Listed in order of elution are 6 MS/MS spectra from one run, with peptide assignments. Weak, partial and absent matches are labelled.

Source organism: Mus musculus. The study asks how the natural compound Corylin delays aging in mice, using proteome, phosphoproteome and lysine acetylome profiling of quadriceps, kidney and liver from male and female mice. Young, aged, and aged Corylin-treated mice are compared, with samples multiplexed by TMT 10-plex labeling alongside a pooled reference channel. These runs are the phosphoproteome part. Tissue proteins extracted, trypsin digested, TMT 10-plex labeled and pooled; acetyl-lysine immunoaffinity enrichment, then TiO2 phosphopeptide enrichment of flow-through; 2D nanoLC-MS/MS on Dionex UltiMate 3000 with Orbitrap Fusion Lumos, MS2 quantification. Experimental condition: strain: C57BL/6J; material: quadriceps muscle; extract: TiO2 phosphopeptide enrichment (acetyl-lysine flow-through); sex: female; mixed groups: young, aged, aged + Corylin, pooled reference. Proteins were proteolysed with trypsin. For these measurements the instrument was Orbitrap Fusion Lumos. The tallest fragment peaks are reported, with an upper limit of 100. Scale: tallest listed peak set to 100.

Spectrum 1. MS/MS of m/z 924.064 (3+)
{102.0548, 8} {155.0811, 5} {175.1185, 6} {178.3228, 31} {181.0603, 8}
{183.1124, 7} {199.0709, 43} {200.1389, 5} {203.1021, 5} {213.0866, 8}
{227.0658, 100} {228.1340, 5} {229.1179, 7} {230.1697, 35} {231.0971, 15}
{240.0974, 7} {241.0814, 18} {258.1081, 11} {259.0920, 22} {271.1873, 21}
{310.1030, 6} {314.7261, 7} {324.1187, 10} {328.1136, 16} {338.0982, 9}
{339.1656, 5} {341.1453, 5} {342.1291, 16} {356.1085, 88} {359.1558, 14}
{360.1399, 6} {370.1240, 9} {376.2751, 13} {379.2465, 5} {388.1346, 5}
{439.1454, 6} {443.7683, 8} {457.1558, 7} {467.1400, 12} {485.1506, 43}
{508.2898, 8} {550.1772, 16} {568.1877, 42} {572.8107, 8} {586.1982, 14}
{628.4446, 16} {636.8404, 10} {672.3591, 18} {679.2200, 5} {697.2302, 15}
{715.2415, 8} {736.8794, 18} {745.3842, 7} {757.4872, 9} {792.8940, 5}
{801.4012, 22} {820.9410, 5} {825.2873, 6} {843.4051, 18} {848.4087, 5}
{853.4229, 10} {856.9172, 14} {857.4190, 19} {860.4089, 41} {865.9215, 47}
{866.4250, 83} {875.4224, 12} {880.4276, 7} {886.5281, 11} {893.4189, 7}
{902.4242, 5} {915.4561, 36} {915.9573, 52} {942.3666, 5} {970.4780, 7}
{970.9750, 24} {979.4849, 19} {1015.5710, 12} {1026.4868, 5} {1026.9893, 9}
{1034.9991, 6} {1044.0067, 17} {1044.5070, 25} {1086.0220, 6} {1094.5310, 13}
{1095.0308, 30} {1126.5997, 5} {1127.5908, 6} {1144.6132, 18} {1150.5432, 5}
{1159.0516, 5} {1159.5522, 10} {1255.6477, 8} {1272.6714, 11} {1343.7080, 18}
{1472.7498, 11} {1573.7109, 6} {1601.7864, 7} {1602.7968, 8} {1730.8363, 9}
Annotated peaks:
175.1185: y1 +R
875.4224: b5
1144.6132: b8 +GIV
1272.6714: b9 +Q
1343.7080: b10 +A
1472.7498: b11 +E
1601.7864: b12 +E
857.4190: b5-H2O
1126.5997: b8-H2O
1127.5908: b8-NH3
1255.6477: b9-NH3
102.0548: imm(E)
230.1697: cleaved tag
1602.7968: b12 M+1
Possible peptides:
1) [TMT6plex]-AQWEMGIVQAEEAAS[Phospho]M[Oxidation]S[Phospho]IEER (90%)
Modified residues: a TMT 6/10/11-plex tag on the N-terminus, phosphorylation on S15, oxidation on M16 and phosphorylation on S17; Calculated monoisotopic mass: 2769.1631 Da; Neutral mass: 2769.170 Da

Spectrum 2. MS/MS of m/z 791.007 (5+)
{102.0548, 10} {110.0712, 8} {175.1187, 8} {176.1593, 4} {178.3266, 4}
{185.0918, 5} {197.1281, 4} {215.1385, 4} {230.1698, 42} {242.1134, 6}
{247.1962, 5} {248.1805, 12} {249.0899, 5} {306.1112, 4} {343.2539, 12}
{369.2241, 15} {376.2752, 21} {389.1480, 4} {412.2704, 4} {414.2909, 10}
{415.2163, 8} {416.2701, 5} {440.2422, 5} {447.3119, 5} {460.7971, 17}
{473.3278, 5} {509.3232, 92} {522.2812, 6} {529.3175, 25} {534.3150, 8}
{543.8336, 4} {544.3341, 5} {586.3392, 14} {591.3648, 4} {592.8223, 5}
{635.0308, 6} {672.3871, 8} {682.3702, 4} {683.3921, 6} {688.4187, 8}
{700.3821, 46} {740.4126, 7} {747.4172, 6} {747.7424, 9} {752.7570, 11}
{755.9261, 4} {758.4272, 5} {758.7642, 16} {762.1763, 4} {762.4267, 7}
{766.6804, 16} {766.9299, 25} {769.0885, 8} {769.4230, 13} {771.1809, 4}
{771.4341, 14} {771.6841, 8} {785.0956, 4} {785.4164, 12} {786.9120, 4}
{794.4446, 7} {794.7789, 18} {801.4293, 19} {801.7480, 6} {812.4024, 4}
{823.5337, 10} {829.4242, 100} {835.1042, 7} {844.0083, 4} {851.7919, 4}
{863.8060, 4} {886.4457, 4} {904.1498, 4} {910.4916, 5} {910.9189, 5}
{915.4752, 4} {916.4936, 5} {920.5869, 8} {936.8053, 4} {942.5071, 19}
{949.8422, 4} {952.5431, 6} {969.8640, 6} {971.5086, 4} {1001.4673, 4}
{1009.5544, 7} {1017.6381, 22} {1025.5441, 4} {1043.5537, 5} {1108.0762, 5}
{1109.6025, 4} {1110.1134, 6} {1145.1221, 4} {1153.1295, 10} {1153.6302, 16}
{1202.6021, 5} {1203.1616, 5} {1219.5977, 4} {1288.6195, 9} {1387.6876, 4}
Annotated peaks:
175.1187: y1 +R
369.2241: y3 +PP
823.5337: y5 +PK[TMT6plex]
412.2704: y5(2+)
920.5869: y6 +P
460.7971: y6(2+)
1017.6381: y7 +P
509.3232: y7(2+)
592.8223: y8(2+) +S[Phospho]
801.7480: y17(3+)
343.2539: b1 +[TMT6plex]-I
414.2909: b2 +A
529.3175: b3 +D
586.3392: b4 +G
700.3821: b5 +N
829.4242: b6 +E
942.5071: b7 +I
1043.5537: b8 +T
543.8336: y8-H3PO4(2+)
844.0083: y11-H3PO4(2+)
1009.5544: y14-H3PO4(2+)
1153.1295: y17-H3PO4(2+)
682.3702: b5-H2O
812.4024: b6-NH3
1025.5441: b8-H2O
672.3871: a5
801.4293: a6
197.1281: int. IT-H2O
215.1385: int. IT
249.0899: int. TM[Oxidation]
306.1112: int. GTM[Oxidation]
102.0548: imm(E)
230.1698: cleaved tag
544.3341: y8-H3PO4(2+) M+1
1153.6302: y17-H3PO4(2+) M+1
Possible peptides:
1) [TMT6plex]-IADGNEITTGTM[Oxidation]VSSIDSEK[TMT6plex]QDS[Phospho]PPPK[TMT6plex]PPR (99%)
Modified residues: a TMT 6/10/11-plex tag on the N-terminus, oxidation on M12, a TMT 6/10/11-plex tag on K20, phosphorylation on S23 and a TMT 6/10/11-plex tag on K27; Calculated monoisotopic mass: 3949.9953 Da; Neutral mass: 3949.999 Da

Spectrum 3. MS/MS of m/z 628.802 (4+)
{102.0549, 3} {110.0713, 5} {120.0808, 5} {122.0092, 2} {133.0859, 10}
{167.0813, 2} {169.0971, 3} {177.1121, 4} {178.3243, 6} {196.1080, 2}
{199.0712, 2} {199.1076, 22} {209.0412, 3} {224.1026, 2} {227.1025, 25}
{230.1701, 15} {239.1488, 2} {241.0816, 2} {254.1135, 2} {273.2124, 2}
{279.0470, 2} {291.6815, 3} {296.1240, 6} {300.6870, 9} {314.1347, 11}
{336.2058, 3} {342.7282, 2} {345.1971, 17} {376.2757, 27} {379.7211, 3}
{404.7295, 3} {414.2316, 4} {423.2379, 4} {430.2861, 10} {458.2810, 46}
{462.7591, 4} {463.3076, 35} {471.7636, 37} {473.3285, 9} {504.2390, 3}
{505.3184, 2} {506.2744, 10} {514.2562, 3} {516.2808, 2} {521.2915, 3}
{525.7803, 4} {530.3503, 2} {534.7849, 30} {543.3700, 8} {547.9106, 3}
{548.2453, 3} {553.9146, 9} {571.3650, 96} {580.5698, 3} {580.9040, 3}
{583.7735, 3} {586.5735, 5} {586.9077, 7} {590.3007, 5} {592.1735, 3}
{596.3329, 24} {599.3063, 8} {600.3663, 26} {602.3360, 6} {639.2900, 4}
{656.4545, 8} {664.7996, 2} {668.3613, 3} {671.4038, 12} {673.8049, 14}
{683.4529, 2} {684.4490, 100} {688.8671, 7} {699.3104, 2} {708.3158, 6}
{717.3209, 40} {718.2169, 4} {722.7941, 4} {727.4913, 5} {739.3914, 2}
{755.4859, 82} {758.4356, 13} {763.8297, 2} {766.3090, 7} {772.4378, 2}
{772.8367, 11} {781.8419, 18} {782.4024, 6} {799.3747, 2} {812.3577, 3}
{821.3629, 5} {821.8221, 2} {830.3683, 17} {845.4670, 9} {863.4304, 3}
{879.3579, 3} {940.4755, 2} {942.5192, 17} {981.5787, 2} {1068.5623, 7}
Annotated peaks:
376.2757: y1 +K[TMT6plex]
463.3076: y2 +S
600.3663: y3 +H
300.6870: y3(2+)
671.4038: y4 +A
336.2058: y4(2+)
758.4356: y5 +S
379.7211: y5(2+)
845.4670: y6 +S
423.2379: y6(2+)
942.5192: y7 +P
471.7636: y7(2+)
583.7735: y9(2+) +GS[Phospho]
722.7941: y11(2+) +C[Methylthio]E
766.3090: y12(2+) +S
879.3579: y14(2+) +PE
586.5735: y14(3+)
345.1971: b1 +[TMT6plex]-D
458.2810: b2 +I
571.3650: b3 +I
684.4490: b4 +L
755.4859: b5 +A
981.5787: b7 +PE
291.6815: y3-H2O(2+)
414.2316: y6-H2O(2+)
462.7591: y7-H2O(2+)
506.2744: y8-H3PO4(2+)
1068.5623: y9-H3PO4
534.7849: y9-H3PO4(2+)
599.3063: y10-H3PO4(2+)
639.2900: y10-H2O(2+)
673.8049: y11-H3PO4(2+)
717.3209: y12-H3PO4(2+)
781.8419: y13-H3PO4(2+)
821.8221: y13-H2O(2+)
830.3683: y14-H3PO4(2+)
430.2861: a2
543.3700: a3
656.4545: a4
727.4913: a5
169.0971: int. AP
199.1076: int. PE-CO
227.1025: int. PE
279.0470: int. C[Methylthio]E
296.1240: int. PES-H2O
314.1347: int. PES
592.1735: int. PESC[Methylthio]E
102.0549: imm(E)
110.0713: imm(H)
230.1701: cleaved tag
586.9077: y14(3+) M+1
Possible peptides:
1) [TMT6plex]-DIILAPESC[Methylthio]EGS[Phospho]PSSAHSK[TMT6plex] (99%)
Modified residues: a TMT 6/10/11-plex tag on the N-terminus, methylthio (MMTS) blocking on C9, phosphorylation on S12 and a TMT 6/10/11-plex tag on K19; Calculated monoisotopic mass: 2511.1792 Da; Neutral mass: 2511.179 Da

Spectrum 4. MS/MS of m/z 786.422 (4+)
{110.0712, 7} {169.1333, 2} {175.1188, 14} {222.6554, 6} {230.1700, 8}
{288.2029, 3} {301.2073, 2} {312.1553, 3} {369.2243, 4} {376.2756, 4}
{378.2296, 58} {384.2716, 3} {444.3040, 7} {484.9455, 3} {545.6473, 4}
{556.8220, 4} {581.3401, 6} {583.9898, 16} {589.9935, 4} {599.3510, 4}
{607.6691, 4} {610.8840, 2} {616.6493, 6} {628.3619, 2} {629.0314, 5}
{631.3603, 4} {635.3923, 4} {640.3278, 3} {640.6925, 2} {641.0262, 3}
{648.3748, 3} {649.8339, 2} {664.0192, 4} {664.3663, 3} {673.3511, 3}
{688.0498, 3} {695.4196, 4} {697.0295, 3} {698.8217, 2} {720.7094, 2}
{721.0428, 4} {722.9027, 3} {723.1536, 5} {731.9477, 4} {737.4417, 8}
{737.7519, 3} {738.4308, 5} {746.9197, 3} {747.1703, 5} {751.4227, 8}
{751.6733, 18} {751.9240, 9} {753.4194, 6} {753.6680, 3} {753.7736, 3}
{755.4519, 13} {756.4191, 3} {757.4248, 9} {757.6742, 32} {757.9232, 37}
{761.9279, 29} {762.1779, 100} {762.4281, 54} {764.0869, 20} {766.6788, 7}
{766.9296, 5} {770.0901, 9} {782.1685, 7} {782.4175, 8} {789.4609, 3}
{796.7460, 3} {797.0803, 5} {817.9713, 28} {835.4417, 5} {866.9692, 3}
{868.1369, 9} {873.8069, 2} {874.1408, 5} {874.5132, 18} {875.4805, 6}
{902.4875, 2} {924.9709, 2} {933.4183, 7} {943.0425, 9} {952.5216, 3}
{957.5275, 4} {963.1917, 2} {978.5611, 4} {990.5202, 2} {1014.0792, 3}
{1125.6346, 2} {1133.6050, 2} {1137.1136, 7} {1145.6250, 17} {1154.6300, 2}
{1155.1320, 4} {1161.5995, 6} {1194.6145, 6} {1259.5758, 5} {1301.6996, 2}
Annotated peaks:
175.1188: y1 +R
444.3040: y3 +LR
222.6554: y3(2+)
755.4519: y6 +PVD
378.2296: y6(2+)
1125.6346: y10
648.3748: y12(2+) +AV
301.2073: b1 +[TMT6plex]-A
628.3619: b4 +VNN
756.4191: b6 +AG
556.8220: b9(2+) +ISR
484.9455: b12(3+) +PSR
616.6493: b15(3+) +IS[Phospho]D
640.3278: b16(3+) +A
673.3511: b17(3+) +V
697.0295: b18(3+) +A
720.7094: b19(3+) +A
1194.6145: b21(2+) +LD
796.7460: b21(3+)
737.4417: y6-H2O
738.4308: y6-NH3
369.2243: y6-H2O(2+)
817.9713: b14-H3PO4(2+)
875.4805: b15-H3PO4(2+)
1145.6250: b21-H3PO4(2+)
761.9279: prec-H3PO4(4+)
782.1685: prec-NH3(4+)
312.1553: int. DPV
581.3401: int. PVDLR
230.1700: cleaved tag
721.0428: b19(3+) M+1
762.1779: prec-H3PO4(4+) M+1
762.4281: prec-H3PO4(4+) M+2
782.4175: prec-NH3(4+) M+1
797.0803: b21(3+) M+1
Possible peptides:
1) [TMT6plex]-AVNNAGISRPSRIS[Phospho]DAVAALDPVDLRR (45%)
2) [TMT6plex]-AVNNAGISRPS[Phospho]RISDAVAALDPVDLRR (40%)
3) [TMT6plex]-AVNNAGIS[Phospho]RPSRISDAVAALDPVDLRR (10%)
Same sequence; the site is what is uncertain.
Neutral mass: 3141.659 Da

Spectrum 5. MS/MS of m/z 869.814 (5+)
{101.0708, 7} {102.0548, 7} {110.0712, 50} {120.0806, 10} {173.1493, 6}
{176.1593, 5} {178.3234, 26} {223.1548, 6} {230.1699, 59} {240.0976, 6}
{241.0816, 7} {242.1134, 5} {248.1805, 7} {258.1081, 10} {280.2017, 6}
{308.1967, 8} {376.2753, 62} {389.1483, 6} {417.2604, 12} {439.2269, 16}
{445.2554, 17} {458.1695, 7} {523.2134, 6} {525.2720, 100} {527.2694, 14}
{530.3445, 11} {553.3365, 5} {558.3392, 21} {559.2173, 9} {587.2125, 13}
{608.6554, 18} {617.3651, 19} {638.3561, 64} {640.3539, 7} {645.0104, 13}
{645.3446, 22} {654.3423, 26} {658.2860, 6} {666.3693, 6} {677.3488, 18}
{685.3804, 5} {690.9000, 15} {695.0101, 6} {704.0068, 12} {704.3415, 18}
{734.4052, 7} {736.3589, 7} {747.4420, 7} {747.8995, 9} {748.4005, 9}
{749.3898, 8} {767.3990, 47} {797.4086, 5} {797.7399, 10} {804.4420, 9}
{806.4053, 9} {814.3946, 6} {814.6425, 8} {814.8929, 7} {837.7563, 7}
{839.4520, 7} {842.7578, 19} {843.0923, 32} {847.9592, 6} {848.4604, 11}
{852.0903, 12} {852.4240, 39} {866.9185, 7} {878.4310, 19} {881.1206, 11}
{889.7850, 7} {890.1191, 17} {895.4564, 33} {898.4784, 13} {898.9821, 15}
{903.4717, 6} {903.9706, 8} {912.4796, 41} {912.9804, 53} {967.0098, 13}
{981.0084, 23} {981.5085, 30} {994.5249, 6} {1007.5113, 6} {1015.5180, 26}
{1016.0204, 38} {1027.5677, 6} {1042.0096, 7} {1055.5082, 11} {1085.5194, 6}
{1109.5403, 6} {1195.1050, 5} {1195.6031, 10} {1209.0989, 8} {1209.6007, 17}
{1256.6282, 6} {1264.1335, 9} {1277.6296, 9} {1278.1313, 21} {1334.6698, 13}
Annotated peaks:
376.2753: y1 +K[TMT6plex]
525.2720: y2 +C[Methylthio]
638.3561: y3 +L
767.3990: y4 +E
895.4564: y5 +Q
994.5249: y6 +V
666.3693: b7(2+)
747.8995: b8(2+) +Y
804.4420: b9(2+) +L
847.9592: b10(2+) +S
912.4796: b11(2+) +E
608.6554: b11(3+)
981.0084: b12(2+) +H
654.3423: b12(3+)
1055.5082: b13(2+) +C[Methylthio]
704.0068: b13(3+)
736.3589: b14(3+) +P
1209.0989: b16(2+) +PL
806.4053: b16(3+)
1277.6296: b17(2+) +H
852.0903: b17(3+)
889.7850: b18(3+) +I
749.3898: y4-H2O
878.4310: y5-NH3
439.2269: y5-H2O(2+)
839.4520: b10-NH3(2+)
903.4717: b11-H2O(2+)
903.9706: b11-NH3(2+)
240.0976: int. QE-H2O
242.1134: int. PGS
258.1081: int. QE
308.1967: int. PPL
389.1483: int. PGSM[Oxidation]
445.2554: int. PPLH
558.3392: int. PPLHI
101.0708: imm(Q)
102.0548: imm(E)
110.0712: imm(H)
230.1699: cleaved tag
704.3415: b13(3+) M+1
748.4005: b8(2+) M+1
848.4604: b10(2+) M+1
890.1191: b18(3+) M+1
912.9804: b11(2+) M+1
981.5085: b12(2+) M+1
1209.6007: b16(2+) M+1
1278.1313: b17(2+) M+1
Possible peptides:
1) [TMT6plex]-RESEK[TMT6plex]ENYLSEHC[Methylthio]PPLHIPGSM[Oxidation]S[Phospho]EVQELC[Methylthio]K[TMT6plex] (55%)
2) [TMT6plex]-RESEK[TMT6plex]ENYLSEHC[Methylthio]PPLHIPGS[Phospho]M[Oxidation]SEVQELC[Methylthio]K[TMT6plex] (45%)
Same sequence; the site is what is uncertain.
Neutral mass: 4344.034 Da

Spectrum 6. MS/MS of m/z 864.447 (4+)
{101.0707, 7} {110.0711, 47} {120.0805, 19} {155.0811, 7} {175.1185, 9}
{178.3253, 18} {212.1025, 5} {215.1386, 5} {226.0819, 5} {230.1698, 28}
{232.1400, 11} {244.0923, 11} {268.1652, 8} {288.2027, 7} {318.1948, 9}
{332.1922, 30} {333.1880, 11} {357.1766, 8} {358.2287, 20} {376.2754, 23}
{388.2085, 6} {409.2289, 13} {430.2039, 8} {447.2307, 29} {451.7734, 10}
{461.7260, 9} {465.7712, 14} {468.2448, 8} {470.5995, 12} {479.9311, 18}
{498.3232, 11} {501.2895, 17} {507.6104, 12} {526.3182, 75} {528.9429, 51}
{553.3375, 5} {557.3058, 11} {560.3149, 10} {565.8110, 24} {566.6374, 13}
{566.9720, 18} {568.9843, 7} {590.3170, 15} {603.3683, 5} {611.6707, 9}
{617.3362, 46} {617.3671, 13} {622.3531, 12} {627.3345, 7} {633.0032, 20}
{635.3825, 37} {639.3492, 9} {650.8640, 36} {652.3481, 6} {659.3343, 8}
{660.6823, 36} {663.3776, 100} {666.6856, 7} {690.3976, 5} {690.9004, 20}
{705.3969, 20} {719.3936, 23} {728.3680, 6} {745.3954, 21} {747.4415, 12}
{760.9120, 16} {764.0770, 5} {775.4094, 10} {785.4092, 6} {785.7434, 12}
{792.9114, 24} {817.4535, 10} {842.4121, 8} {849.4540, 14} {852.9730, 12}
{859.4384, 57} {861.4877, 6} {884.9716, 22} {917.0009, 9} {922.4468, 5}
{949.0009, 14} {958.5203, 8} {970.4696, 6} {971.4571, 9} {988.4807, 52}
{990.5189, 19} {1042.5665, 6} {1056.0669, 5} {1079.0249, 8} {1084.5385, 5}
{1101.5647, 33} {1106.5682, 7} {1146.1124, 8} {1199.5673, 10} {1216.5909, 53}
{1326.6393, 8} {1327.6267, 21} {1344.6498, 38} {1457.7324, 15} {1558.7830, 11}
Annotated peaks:
175.1185: y1 +R
232.1400: y2 +G
333.1880: y3 +T
447.2307: y4 +N
560.3149: y5 +I
617.3362: y6 +G
745.3954: y7 +Q
859.4384: y8 +N
988.4807: y9 +E
1101.5647: y10 +L
1216.5909: y11 +D
1344.6498: y12 +Q
1457.7324: y13 +L
1558.7830: y14 +T
842.4121: y23(3+)
358.2287: b2 +[TMT6plex]-GA
526.3182: b4 +PA
663.3776: b5 +H
332.1922: b5(2+)
817.4535: b7 +PG
409.2289: b7(2+)
465.7712: b8(2+) +L
501.2895: b9(2+) +A
565.8110: b10(2+) +E
622.3531: b11(2+) +L
650.8640: b12(2+) +G
719.3936: b13(2+) +H
479.9311: b13(3+)
792.9114: b14(2+) +M[Oxidation]
528.9429: b14(3+)
849.4540: b15(2+) +L
566.6374: b15(3+)
884.9716: b16(2+) +A
590.3170: b16(3+)
949.0009: b17(2+) +Q
633.0032: b17(3+)
666.6856: b18(3+) +T
1056.0669: b19(2+) +L
785.4092: b21(3+) +QD
430.2039: y4-NH3
728.3680: y7-NH3
970.4696: y9-H2O
971.4571: y9-NH3
1084.5385: y10-NH3
1199.5673: y11-NH3
1326.6393: y12-H2O
1327.6267: y12-NH3
990.5189: b18-H2O(2+)
498.3232: a4
635.3825: a5
155.0811: int. PG
215.1386: int. TL
244.0923: int. QD
268.1652: int. PGL
357.1766: int. LQD
468.2448: int. PGLAE
101.0707: imm(Q)
110.0711: imm(H)
230.1698: cleaved tag
566.9720: b15(3+) M+1
785.7434: b21(3+) M+1
Possible peptides:
1) [TMT6plex]-GAPAHPGLAELGHM[Oxidation]LAQTLQDLENQGINTGR (99%)
Modified residues: a TMT 6/10/11-plex tag on the N-terminus and oxidation on M14; Calculated monoisotopic mass: 3453.7626 Da; Neutral mass: 3453.759 Da